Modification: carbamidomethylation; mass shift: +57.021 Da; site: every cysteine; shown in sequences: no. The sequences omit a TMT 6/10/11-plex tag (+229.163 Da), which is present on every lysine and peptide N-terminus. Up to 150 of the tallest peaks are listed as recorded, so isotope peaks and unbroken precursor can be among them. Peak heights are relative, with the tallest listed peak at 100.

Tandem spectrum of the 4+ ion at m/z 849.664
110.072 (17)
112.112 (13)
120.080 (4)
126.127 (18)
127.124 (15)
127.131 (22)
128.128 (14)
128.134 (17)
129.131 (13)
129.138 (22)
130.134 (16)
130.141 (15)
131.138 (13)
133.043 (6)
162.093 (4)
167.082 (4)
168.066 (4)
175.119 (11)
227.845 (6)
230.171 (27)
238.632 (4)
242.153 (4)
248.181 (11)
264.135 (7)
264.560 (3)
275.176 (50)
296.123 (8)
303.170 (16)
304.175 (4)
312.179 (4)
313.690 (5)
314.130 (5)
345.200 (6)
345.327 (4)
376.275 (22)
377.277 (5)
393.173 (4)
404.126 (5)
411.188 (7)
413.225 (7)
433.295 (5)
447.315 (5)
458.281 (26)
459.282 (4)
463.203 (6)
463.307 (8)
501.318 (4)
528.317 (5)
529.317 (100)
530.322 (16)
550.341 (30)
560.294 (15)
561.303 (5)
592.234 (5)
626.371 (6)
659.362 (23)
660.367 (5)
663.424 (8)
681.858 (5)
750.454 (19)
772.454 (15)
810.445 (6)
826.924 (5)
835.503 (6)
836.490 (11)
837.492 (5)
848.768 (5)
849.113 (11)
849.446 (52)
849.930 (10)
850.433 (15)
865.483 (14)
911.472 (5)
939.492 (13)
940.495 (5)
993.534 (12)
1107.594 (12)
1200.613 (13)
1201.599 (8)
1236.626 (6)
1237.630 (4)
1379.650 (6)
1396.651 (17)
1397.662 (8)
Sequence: DLAPPSEPSESFQEHTVDGENQIVFTHR (0.99)
Modifications: only the fixed ones
Organism: Homo sapiens
Precursor neutral mass: 3394.627 Da
Residues whose order the peaks leave open: P5-S6, P8-D18, G19-Q22
Fragment matches:
mz,ion
110.072,imm(H)
120.080,imm(F)
126.127,tag reporter
127.124,tag reporter
127.131,tag reporter
128.128,tag reporter
128.134,tag reporter
129.131,tag reporter
129.138,tag reporter
130.134,tag reporter
130.141,tag reporter
131.138,tag reporter
175.119,y1
230.171,whole tag
312.179,y2
345.200,b1
411.188,PPSE internal
413.225,y3
458.281,b2
459.282,b2 isotope
501.318,a3
529.317,b3
530.322,b3 isotope
560.294,y4
626.371,b4
659.362,y5
660.367,y5 isotope
772.454,y6
810.445,b6
939.492,b7
940.495,b7 isotope
1200.613,y10

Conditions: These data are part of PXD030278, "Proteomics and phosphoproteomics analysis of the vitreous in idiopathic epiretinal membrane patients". This sample is of Homo sapiens origin. Vitreous lysed with protease and phosphatase inhibitors, acetone-precipitated, trypsin-digested, TMT-labelled, high-pH RP fractionated into 9 fractions, IMAC phosphopeptide enrichment; nanoLC-MS/MS on Orbitrap Exploris 480 with FAIMS, DDA HCD. Sample details: material: vitreous humor. Enzyme: trypsin. Fragmentation: HCD; instrument: Orbitrap Exploris 480.